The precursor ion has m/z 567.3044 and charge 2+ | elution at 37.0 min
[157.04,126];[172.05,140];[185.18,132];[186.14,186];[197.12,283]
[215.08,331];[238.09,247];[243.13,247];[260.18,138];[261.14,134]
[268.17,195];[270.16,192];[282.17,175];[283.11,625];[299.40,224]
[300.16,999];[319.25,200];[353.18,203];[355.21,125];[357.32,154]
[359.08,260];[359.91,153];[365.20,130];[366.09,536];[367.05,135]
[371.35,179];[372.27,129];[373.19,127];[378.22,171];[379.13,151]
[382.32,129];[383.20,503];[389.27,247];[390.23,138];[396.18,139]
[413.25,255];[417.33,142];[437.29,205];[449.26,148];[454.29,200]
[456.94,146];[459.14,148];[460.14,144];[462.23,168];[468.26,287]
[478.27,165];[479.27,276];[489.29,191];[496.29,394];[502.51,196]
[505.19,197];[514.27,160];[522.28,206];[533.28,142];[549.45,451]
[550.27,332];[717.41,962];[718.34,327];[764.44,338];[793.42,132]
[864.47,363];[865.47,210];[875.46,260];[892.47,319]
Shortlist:
1) VGIFPMAVN(+0.98)GK: toss-up, 55%
Peak labels: 157.04 -> b2; 186.14 -> y2-18; 270.16 -> b3; 319.25 -> y3; 389.27 -> a4; 417.33 -> b4; 489.29 -> y5; 496.29 -> b5-18; 514.27 -> b5; 717.41 -> y7; 718.34 -> y7 isotope; 864.47 -> y8; 865.47 -> y8 isotope

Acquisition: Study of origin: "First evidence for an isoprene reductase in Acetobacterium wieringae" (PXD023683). Recorded for this sample: organism: enrichment culture (Acetobacterium wieringae and Comamonas sp.); material: cells; medium: H2/bicarbonate minimal medium; treatment: isoprene; time: 10 days. Protease for the digest: trypsin. The fragmentation method was HCD, and the measurements were made on Orbitrap Fusion Lumos. The fragment scans are low resolution (about ±0.5 m/z).